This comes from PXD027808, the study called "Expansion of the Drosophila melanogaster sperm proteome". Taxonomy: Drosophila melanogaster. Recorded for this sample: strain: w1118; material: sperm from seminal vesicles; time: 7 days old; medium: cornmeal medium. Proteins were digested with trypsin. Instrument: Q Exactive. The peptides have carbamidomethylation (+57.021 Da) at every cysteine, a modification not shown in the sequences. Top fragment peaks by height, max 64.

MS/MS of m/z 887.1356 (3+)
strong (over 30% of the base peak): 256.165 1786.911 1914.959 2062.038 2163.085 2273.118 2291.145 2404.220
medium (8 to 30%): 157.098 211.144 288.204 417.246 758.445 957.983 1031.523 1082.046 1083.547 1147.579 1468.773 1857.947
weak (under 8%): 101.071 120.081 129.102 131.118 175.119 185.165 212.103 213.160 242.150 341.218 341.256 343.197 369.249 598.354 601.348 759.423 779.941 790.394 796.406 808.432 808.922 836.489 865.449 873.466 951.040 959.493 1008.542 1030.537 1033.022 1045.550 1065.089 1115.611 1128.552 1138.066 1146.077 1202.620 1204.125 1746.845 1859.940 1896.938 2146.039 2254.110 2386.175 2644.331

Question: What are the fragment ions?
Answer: y1 +R (175.119); y2 +L (288.204); y3 +E (417.246); y6 +LLD (758.445); y12 (1468.773); y13++ +F (808.432); y14++ +N (865.449); y16 +AG (1857.947); y17 +G (1914.959); y17++ (957.983); y18 +F (2062.038); y18++ (1031.523); y19 +T (2163.085); y19++ (1082.046); y20 +Q (2291.145); y20++ (1146.077); y21 +L (2404.220); y21++ (1202.620); b2 +GV (157.098); b3 +V (256.165); b4 +L (369.249); b6 +QT (598.354); b17 (1786.911); y19-NH3 (2146.039); y20-H2O (2273.118); a2 (129.102); a4 (341.256); internal VL-CO (185.165); internal VL (213.160); internal LQ (242.150); internal VLQ (341.218); internal LQT (343.197); imm(Q) (101.071); imm(F) (120.081)

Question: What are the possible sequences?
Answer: GVVLQTFGAGNFPVNREDLLDELR [0.99]

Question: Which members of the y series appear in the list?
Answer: y1, y2, y3, y6, y12, y13, y14, y16, y17, y18, y19, y20 and y21.